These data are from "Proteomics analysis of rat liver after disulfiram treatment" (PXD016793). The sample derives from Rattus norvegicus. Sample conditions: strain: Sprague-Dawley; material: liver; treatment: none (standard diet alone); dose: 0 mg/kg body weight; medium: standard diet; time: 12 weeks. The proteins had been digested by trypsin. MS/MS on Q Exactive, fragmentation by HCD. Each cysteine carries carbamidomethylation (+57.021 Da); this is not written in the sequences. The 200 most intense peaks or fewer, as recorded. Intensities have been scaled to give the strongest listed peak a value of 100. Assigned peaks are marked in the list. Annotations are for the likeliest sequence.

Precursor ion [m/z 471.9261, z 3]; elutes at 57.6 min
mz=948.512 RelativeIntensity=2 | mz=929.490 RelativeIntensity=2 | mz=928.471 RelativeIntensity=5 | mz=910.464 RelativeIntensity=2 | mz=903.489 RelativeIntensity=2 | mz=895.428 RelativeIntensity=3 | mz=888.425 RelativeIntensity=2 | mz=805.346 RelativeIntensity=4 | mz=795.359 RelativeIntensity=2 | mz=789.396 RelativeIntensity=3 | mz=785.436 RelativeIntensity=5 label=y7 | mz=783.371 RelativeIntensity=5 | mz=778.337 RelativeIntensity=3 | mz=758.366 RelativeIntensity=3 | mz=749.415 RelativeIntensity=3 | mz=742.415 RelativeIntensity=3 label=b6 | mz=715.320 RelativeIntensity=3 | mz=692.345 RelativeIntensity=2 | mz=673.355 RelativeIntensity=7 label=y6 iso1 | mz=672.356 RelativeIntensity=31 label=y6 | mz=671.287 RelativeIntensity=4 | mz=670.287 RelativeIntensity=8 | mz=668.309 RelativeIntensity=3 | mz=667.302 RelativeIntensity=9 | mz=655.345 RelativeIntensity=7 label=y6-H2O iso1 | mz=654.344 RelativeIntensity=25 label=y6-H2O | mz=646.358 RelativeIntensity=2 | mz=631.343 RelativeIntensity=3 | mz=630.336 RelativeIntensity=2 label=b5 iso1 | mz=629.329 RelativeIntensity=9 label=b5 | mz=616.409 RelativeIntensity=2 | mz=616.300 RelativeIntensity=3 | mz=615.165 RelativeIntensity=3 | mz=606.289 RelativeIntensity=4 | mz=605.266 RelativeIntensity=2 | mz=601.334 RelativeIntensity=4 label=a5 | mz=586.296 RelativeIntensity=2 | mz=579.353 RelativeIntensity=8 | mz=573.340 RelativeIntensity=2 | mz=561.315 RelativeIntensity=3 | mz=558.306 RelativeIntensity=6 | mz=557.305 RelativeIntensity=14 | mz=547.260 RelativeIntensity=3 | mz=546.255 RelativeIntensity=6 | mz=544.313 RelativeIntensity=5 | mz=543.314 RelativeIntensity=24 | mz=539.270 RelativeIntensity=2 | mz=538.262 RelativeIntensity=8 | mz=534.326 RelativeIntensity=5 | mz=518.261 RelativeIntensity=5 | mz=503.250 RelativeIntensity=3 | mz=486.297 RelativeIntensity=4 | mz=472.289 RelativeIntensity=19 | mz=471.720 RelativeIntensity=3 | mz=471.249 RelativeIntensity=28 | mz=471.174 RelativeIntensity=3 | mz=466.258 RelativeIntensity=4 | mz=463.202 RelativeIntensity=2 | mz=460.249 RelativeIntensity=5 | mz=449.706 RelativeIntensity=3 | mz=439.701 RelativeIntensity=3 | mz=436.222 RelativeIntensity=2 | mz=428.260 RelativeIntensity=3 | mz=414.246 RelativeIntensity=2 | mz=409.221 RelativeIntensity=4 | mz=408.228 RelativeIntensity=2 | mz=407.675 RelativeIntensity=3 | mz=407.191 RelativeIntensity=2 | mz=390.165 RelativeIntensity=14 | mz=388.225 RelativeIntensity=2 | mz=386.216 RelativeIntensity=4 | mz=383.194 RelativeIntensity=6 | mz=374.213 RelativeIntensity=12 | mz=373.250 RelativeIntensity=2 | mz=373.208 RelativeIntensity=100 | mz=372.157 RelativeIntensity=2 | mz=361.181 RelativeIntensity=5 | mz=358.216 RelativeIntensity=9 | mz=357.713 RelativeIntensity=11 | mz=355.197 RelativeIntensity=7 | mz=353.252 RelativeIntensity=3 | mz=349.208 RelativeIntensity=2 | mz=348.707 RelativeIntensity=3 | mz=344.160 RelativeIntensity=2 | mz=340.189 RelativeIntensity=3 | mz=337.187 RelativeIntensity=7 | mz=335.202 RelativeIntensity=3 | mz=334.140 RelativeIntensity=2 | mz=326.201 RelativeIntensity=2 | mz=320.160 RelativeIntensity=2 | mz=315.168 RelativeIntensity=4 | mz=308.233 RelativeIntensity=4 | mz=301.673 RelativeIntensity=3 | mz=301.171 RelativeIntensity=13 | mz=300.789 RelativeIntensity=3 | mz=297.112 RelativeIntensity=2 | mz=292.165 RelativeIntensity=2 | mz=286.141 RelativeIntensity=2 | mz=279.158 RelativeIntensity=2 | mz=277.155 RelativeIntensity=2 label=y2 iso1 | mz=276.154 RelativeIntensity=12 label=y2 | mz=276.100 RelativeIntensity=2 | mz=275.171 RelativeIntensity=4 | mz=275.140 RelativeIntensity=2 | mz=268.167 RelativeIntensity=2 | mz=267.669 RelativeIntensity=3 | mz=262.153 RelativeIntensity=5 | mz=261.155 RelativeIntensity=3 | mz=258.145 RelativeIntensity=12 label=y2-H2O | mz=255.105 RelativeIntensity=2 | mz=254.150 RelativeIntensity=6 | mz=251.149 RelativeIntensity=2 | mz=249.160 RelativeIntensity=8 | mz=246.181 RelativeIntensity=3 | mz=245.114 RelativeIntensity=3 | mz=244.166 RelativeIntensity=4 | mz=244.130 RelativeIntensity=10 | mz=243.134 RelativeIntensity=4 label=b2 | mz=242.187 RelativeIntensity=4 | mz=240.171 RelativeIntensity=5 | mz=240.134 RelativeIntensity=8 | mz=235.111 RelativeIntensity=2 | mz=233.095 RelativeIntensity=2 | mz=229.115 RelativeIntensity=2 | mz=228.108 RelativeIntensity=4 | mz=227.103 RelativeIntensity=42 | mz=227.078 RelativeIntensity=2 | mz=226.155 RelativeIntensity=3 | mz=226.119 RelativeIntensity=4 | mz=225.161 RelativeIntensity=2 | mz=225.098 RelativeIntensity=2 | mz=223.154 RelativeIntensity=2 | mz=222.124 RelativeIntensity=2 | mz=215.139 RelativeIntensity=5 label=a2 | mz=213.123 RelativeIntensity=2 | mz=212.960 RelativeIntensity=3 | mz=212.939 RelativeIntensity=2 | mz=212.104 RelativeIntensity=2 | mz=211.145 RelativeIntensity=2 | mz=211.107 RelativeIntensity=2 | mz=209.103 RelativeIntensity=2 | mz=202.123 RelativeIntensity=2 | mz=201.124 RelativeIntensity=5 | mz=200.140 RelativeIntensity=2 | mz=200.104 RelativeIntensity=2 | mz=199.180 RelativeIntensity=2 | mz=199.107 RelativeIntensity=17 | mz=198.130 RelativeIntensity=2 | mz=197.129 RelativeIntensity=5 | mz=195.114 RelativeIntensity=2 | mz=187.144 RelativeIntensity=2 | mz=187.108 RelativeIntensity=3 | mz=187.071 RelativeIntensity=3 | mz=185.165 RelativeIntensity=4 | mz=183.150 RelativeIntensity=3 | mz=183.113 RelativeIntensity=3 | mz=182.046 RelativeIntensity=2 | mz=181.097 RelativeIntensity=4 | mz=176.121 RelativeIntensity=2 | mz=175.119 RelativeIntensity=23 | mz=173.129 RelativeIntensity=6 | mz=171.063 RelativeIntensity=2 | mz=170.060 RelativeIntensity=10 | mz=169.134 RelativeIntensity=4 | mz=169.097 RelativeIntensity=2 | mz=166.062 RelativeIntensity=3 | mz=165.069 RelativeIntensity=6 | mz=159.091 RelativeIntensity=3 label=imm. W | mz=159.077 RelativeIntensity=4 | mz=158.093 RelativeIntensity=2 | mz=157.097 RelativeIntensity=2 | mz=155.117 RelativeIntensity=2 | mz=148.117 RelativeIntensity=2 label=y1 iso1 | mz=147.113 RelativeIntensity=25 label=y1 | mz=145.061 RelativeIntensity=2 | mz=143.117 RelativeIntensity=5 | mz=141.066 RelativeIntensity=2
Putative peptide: LEWLSLLPDAEK - highly likely, 90%
Chemical formula: C66H104N14O20
Mass error: +0.9 ppm
Matched intensity: 16%
Bond coverage: 5 of 11
Observed mass: 1412.756 Da